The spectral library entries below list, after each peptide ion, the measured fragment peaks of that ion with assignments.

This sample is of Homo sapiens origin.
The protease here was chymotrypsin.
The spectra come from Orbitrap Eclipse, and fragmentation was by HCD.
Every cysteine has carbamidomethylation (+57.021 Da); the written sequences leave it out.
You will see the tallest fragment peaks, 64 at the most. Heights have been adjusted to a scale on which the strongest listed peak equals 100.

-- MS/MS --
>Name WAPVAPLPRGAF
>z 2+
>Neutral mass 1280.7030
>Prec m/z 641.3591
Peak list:
1095.62|3% y(11)
1024.59|42% y(10)
1015.42|3%
927.54|18% y(9)
843.43|3%
828.47|67% y(8)
801.88|3%
757.44|100% y(7)
744.35|3%
708.32|9%
660.38|4% y(6)
547.30|12% y(5)
512.80|18% y(10)++
476.25|3%
467.23|3%
458.24|3%
454.24|3% b(4)
414.74|7% y(8)++
379.22|6% y(7)++
355.17|3% b(3)
339.20|3% internal-APVA
339.16|3%
329.18|18%
313.15|5%
311.17|13%
299.17|6%
293.11|3%
292.13|3%
268.17|31% internal-APV
262.12|7%
258.12|10% b(2)
257.11|3%
249.12|11%
241.10|6%
235.11|6%
234.12|8%
230.13|8% a(2)
229.15|5%
228.13|18%
227.10|3%
226.12|7%
221.13|9%
215.14|8%
213.10|3%
211.14|2% internal-PL
207.11|5%
200.14|9%
197.13|30% internal-PV
187.14|5%
183.15|4% internal-PL-CO
182.08|4%
181.56|5%
171.11|2% internal-VA
169.13|32% internal-PV-CO
169.10|2% internal-AP
166.09|8% y(1)
159.09|5% immonium W
158.10|4%
143.12|2% internal-VA-CO
141.10|3% internal-AP-CO
136.08|8%
130.06|6%
129.10|6%
120.08|15% immonium F
ID confidence: 0.99